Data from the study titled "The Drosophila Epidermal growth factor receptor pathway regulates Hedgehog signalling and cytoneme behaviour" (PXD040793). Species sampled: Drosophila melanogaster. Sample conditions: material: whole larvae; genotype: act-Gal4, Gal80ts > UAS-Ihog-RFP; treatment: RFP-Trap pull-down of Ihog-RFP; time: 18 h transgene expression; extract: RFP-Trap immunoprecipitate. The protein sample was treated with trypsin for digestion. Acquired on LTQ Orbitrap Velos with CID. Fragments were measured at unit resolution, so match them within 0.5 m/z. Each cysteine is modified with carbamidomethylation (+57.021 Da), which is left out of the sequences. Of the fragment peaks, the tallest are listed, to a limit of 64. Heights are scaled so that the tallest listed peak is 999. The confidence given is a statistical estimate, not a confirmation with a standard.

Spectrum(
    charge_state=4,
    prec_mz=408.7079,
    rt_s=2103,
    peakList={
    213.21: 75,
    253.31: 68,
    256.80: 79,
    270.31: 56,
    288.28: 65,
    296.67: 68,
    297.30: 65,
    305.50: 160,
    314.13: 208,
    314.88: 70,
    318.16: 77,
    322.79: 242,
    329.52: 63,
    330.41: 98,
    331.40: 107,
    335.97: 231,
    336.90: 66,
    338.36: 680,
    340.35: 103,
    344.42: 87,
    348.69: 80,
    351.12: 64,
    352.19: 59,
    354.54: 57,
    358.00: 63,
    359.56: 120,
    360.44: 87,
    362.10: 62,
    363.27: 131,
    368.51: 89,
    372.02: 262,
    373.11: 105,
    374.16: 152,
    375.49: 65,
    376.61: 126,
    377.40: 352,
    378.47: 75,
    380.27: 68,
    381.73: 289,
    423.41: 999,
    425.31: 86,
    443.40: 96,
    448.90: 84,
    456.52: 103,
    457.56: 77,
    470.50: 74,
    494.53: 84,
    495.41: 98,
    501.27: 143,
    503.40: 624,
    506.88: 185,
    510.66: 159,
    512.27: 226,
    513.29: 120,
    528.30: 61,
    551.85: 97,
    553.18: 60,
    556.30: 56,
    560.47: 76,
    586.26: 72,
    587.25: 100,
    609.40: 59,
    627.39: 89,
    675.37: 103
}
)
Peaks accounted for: y2 = 288.28 | b5^2+ = 314.13 | y5^2+ = 338.36 | b3-H2O = 380.27 | y7^2+ = 423.41 | y3 = 425.31 | y8^2+ = 503.40 | y4 = 512.27 | b5 = 627.39 | y5 = 675.37
Best match: LRQDNCGLYSHIR (firm, 99%)
Mods: only the fixed ones; Calculated mass: 1630.7998 Da; Error: +1.6 ppm; Explained intensity: 35%; Cleavages seen: 6 of 12; From protein: Phosphoenolpyruvate carboxykinase [GTP] (Pepck1, P20007); Position in protein: 24-36; Species: Drosophila melanogaster; Residues whose order the peaks leave open: L1-N5, G7-L8, I12-R13